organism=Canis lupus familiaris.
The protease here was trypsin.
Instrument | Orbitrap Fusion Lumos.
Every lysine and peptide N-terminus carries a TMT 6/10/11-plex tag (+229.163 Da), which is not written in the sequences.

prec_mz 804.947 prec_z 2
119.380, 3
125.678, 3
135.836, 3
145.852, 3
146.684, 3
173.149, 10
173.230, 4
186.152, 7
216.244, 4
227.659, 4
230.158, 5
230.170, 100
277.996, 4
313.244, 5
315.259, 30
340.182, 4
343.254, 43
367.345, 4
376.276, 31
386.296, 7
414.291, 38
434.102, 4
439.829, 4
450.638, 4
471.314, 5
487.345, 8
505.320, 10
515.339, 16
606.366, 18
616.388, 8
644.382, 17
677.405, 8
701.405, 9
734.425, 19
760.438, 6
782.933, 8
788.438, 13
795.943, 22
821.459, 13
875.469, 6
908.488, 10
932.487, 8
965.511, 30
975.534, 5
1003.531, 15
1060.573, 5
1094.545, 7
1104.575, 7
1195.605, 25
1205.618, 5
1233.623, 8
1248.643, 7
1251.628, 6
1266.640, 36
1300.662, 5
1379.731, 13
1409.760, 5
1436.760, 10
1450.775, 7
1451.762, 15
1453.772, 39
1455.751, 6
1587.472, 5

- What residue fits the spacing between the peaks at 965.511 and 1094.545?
  The difference is 129.034, which corresponds to glutamate (E), residue mass 129.043.

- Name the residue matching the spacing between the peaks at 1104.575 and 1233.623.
  A gap of 129.048 fits glutamate (E), residue mass 129.043.

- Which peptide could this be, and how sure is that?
  LATEGSSGATEK
Estimated probability: 0.99

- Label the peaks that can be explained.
  230.170 tag ion
315.259 a1
343.254 b1
376.276 y1
386.296 a2
414.291 b2
487.345 a3
505.320 y2
515.339 b3
606.366 y3
616.388 a4
644.382 b4
677.405 y4
701.405 b5
734.425 y5
760.438 a6
788.438 b6
795.943 p-H2O²⁺
821.459 y6
875.469 b7
908.488 y7
932.487 b8
965.511 y8
975.534 a9
1003.531 b9
1094.545 y9
1104.575 b10
1195.605 y10
1205.618 a11
1233.623 b11
1266.640 y11

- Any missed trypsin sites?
  None.

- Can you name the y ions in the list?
  y1, y2, y3, y4, y5, y6, y7, y8, y9, y10 and y11.

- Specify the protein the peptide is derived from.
  BSD domain containing 1 (BSDC1, A0A8C0TA78), residues 76 to 87.